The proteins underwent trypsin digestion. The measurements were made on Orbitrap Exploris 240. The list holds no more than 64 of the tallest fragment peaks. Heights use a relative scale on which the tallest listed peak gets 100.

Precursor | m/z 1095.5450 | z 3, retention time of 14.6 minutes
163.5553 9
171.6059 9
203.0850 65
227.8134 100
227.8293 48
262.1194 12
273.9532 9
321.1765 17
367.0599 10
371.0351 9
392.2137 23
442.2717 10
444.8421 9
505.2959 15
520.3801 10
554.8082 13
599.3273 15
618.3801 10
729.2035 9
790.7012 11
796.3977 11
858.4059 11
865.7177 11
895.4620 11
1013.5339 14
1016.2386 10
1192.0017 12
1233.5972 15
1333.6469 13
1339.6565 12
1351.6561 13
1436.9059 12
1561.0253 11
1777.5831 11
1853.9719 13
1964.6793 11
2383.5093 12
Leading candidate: VVNNSIDGLTLAAFAVDSFNTDTEGDILASSK
ID confidence: 60%
Precursor neutral mass: 3283.613 Da
Fragment annotation:
321.1765 y(3)
392.2137 y(4)
505.2959 y(5)
618.3801 y(6)
895.4620 b(9)-NH3
1013.5339 b(10)